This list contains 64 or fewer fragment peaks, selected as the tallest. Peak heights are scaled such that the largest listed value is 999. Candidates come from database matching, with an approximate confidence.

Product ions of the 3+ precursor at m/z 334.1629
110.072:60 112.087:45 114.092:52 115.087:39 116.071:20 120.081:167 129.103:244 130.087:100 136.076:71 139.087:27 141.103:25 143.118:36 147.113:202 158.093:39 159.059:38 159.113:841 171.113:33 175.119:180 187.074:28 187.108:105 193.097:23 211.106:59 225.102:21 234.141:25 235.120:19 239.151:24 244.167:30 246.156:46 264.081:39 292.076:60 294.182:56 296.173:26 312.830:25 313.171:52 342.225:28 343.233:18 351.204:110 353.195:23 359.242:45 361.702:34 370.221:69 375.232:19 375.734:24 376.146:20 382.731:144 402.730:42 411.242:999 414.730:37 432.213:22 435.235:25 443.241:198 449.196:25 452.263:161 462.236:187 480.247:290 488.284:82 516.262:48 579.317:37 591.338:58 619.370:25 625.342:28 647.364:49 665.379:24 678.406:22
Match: M(ox)MPHELAR (confidence 50%); alternatively MM(ox)PHELAR (confidence 40%)
From protein: acetyl-CoA C-acyltransferase (A0A8R2R375)
Observed mass: 999.467 Da
What each peak is, assuming the first:
110.07  H immonium
112.09  R-NH3 immonium
158.09  y1-NH3
175.12  y1
246.16  y2
312.83  parent-CH4SO+++
359.24  y3
361.70  y6++
449.20  b4-CH4SO
488.28  y4
625.34  y5

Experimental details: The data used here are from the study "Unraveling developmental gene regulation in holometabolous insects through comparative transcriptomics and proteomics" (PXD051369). Organism(s): Bombyx mori. Conditions of this sample: material: whole animal; time: pupa, day 3 post-pupation; stage: pupa. The proteins were cleaved with trypsin. Instrument = Orbitrap Exploris 480; fragmentation = HCD.